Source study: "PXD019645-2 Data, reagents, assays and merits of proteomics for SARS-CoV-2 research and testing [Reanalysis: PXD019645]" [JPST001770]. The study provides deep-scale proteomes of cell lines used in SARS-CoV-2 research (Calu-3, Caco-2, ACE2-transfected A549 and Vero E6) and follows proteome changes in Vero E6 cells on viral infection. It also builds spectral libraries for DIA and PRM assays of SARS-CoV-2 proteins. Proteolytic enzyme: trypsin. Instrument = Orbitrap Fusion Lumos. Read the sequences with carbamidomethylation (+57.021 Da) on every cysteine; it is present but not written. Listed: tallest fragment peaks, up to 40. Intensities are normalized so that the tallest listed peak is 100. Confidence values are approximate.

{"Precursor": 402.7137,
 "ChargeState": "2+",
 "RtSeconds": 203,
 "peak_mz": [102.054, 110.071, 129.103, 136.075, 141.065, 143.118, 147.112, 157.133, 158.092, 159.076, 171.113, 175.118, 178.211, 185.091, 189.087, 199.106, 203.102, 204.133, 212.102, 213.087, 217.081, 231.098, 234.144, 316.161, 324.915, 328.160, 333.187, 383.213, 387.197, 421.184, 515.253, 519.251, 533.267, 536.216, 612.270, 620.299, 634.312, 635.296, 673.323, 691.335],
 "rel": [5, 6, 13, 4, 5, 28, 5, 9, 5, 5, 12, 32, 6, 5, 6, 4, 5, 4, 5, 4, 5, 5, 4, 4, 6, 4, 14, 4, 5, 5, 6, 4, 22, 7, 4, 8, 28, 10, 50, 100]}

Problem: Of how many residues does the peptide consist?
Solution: Residue count: 8.

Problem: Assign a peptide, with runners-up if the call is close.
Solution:
1. IGTEAGTR (almost certain, 98%)

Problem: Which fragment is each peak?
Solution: {"691.335": "y7", "673.323": "y7-H2O", "175.118": "y1", "143.118": "a2", "634.312": "y6", "533.267": "y5", "333.187": "y3", "171.113": "b2", "515.253": "y5-H2O", "158.092": "y1-NH3", "203.102": "internal TE-CO", "231.098": "internal TE", "387.197": "y4-NH3", "141.065": "internal GT-H2O", "102.054": "Imm-E", "159.076": "internal GT", "316.161": "y3-NH3", "213.087": "internal TE-H2O"}

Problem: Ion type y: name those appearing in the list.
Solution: y1, y3, y5, y6 and y7.